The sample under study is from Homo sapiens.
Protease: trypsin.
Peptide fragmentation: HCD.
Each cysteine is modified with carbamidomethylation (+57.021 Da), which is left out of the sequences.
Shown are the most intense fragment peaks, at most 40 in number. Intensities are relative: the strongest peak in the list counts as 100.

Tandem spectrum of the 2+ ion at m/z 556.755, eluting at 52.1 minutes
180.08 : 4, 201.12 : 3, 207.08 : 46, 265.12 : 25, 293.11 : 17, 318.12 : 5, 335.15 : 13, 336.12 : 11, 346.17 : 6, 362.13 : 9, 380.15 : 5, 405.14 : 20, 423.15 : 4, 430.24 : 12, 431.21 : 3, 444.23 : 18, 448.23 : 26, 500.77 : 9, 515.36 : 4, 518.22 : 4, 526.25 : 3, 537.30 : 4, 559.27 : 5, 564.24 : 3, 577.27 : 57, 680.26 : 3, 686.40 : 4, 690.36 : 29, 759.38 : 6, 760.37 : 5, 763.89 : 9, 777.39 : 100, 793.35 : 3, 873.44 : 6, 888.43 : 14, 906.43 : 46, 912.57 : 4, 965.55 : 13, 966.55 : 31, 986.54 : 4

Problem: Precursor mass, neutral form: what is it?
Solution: The value is 1111.495 Da, the product of (m/z − 1.00728) and 2.

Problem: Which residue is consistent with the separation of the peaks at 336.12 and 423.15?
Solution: The match is serine (S): gap 87.03, residue mass 87.03.

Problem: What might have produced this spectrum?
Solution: [Carbamyl]-YESLELCR [almost certain]

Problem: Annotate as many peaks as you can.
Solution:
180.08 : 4 n/a, 201.12 : 3 int SL, 207.08 : 46 b1, 265.12 : 25 n/a, 293.11 : 17 n/a, 318.12 : 5 y2-NH3, 335.15 : 13 y2, 336.12 : 11 b2, 346.17 : 6 n/a, 362.13 : 9 n/a, 380.15 : 5 n/a, 405.14 : 20 b3-H2O, 423.15 : 4 b3, 430.24 : 12 n/a, 431.21 : 3 y3-NH3, 444.23 : 18 n/a, 448.23 : 26 y3, 500.77 : 9 n/a, 515.36 : 4 n/a, 518.22 : 4 b4-H2O, 526.25 : 3 n/a, 537.30 : 4 n/a, 559.27 : 5 y4-H2O, 564.24 : 3 n/a, 577.27 : 57 y4, 680.26 : 3 n/a, 686.40 : 4 n/a, 690.36 : 29 y5, 759.38 : 6 y6-H2O, 760.37 : 5 n/a, 763.89 : 9 n/a, 777.39 : 100 y6, 793.35 : 3 n/a, 873.44 : 6 n/a, 888.43 : 14 y7-H2O, 906.43 : 46 y7, 912.57 : 4 n/a, 965.55 : 13 n/a, 966.55 : 31 n/a, 986.54 : 4 n/a